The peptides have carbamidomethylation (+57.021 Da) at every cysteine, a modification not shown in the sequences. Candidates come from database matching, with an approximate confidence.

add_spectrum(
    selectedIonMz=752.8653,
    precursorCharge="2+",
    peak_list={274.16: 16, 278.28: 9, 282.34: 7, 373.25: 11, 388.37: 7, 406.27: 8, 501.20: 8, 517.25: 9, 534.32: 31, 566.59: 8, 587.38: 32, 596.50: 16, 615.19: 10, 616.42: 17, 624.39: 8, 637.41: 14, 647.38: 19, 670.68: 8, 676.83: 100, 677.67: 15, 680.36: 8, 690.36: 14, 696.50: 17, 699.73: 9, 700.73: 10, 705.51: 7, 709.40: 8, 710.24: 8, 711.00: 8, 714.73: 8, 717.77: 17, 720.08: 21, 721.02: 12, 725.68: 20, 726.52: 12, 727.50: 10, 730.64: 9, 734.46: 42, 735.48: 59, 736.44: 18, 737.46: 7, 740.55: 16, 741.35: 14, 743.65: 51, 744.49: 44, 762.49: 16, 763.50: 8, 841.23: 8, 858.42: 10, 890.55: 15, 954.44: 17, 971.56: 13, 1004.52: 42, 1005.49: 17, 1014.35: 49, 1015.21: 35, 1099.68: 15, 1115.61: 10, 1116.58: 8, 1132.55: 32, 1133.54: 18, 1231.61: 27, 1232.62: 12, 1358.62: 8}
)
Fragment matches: 274.16 is b2; 278.28 is y2; 373.25 is b3; 388.37 is y3-H2O; 406.27 is y3; 501.20 is b4; 517.25 is y4-NH3; 534.32 is y4; 587.38 is a5; 615.19 is b5; 616.42 is y10++; 647.38 is y5; 696.50 is y11++; 743.65 is precursor-H2O++; 762.49 is y6; 763.50 is y6 iso1; 858.42 is b7; 890.55 is y7; 954.44 is b8-NH3; 971.56 is b8; 1004.52 is y8; 1005.49 is y8 iso1; 1099.68 is b9; 1132.55 is y9; 1133.54 is y9 iso1; 1231.61 is y10; 1232.62 is y10 iso1; 1358.62 is b11
Best hit: LCVQNQDIQQMK, probability 99%
Elemental formula: C61H105N19O21S2; Backbone bonds with an ion: 11 of 11; Measured neutral mass: 1503.716 Da

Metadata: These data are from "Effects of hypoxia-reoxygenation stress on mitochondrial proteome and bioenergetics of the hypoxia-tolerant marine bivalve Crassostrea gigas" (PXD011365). Sample organism: Magallana gigas. The sample: material: gill mitochondria; extract: phosphoprotein-enriched mitochondrial proteins. The proteins underwent trypsin digestion. Expect fragment mass errors of up to 0.5 m/z.